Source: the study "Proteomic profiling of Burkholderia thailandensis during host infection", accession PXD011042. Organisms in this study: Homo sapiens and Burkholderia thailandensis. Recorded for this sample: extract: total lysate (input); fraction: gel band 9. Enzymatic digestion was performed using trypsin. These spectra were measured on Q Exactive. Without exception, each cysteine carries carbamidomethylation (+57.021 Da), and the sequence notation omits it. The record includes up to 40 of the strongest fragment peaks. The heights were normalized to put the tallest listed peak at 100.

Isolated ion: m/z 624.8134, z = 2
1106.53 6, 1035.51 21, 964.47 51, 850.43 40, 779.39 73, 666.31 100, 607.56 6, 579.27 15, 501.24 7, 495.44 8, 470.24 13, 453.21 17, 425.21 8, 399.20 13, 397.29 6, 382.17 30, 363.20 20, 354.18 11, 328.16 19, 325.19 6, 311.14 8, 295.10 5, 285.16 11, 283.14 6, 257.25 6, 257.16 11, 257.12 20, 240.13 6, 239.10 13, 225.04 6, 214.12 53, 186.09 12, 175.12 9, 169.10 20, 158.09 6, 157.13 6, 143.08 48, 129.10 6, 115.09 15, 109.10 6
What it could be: {"AAAANAISTDSTR": "confident"}
Modifications: none | Elemental formula: C49H85N17O21 | Monoisotopic mass: 1247.6106 Da | Explained intensity: 80% | Bonds covered: 9 of 12 | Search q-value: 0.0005 | Protein match: Etoposide-induced 2.4 family protein (C7S16_1377, A0AAW9D683) | Residues: 263-275 | Species: Burkholderia thailandensis | Order not shown by the fragments: T9-D10, S11-T12
Assignments: 666.31 y6; 779.39 y7; 214.12 b3; 964.47 y9; 143.08 b2; 850.43 y8; 382.17 b5-NH3; 1035.51 y10; 257.12 internal AAN; 363.20 y3; 328.16 internal AAAN; 453.21 b6-NH3; 115.09 a2; 579.27 y5; 399.20 b5; 470.24 b6; 186.09 internal AN; 285.16 b4; 257.16 a4; 175.12 y1; 158.09 y1-NH3